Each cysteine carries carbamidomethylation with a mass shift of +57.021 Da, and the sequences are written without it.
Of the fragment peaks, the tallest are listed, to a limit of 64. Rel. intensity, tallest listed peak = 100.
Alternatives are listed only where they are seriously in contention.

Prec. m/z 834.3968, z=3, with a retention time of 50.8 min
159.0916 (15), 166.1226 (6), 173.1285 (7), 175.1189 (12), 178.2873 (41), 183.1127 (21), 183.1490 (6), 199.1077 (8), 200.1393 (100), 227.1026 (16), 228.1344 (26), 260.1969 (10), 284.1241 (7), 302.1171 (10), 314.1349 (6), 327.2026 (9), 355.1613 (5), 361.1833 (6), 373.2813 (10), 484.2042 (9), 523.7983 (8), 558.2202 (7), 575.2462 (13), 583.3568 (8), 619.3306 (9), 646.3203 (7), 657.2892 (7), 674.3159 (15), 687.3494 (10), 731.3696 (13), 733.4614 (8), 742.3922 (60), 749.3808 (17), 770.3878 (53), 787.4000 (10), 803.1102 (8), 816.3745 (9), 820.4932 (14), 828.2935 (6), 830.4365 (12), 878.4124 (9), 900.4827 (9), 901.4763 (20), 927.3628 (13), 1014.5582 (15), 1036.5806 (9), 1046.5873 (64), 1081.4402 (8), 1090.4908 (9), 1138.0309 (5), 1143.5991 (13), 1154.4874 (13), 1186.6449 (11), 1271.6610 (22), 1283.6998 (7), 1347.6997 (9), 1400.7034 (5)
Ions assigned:
200.1393  a2
1046.5873  y9
228.1344  b2
674.3159  int PESFNV
820.4932  y7
1154.4874  b10
575.2462  int PESFN
1186.6449  y11-CH4SO
260.1969  y2
373.2813  y3
302.1171  int PGM[Oxidation]
878.4124  b8
1347.6997  y12
1090.4908  b10-CH4SO
327.2026  b3
733.4614  y6
523.7983  y9++
1283.6998  y12-CH4SO
284.1241  int EPG
314.1349  int PES
Match: NIVDGNHQM[Oxidation]EPGM[Oxidation]PESFNVLLK
Certainty: probable, 90%
Error: -1.6 ppm
Explained intensity: 41%
Cleavages seen: 9 of 21
From protein: DNA-directed RNA polymerase subunit beta (rpoB, P0A8V4)
Protein positions: 1307-1328
Neutral mass: 2500.169 Da

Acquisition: In terms of species, the sample is from Escherichia coli. Recorded for this sample: run type: fraction series; strain: K12; material: affinity pull-down eluate from cell lysate; genotype: SPA-tagged yacL; treatment: anti-FLAG pull-down, bait YacL; extract: sulfo-SDA crosslinked tryptic peptides, peptide size exclusion fraction; fraction: SEC fraction 08. Peptides were produced with trypsin as the protease. Instrument for these spectra: Orbitrap Fusion Lumos.